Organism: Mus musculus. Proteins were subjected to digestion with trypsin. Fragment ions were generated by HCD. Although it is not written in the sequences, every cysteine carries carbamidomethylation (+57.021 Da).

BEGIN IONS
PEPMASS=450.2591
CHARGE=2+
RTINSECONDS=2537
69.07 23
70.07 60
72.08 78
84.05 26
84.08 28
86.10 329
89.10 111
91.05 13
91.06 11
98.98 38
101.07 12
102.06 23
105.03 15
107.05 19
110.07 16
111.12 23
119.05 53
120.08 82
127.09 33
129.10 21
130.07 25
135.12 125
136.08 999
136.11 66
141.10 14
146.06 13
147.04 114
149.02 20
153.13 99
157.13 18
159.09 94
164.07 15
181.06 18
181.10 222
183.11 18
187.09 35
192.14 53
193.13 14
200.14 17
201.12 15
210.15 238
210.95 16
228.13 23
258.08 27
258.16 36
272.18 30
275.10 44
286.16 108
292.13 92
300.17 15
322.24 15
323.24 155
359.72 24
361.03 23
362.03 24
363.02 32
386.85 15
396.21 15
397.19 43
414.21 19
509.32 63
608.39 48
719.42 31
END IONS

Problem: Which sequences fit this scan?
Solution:
1. YQVWLGK(+6) (prob. 99%)

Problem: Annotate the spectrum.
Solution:
72.08,immonium V
84.05,immonium Q-NH3
86.10,immonium L/I
101.07,immonium Q
135.12,y1-H2O
136.08,immonium Y
136.11,y1-NH3
153.13,y1
159.09,immonium W
192.14,y2-H2O
193.13,y2-NH3
200.14,int QV-CO
210.15,y2
228.13,int QV
258.16,int VW-CO
272.18,int WL-CO
275.10,b2-NH3
286.16,int VW
292.13,b2
300.17,int WL
323.24,y3
414.21,int QVW
509.32,y4
608.39,y5
719.42,y6-NH3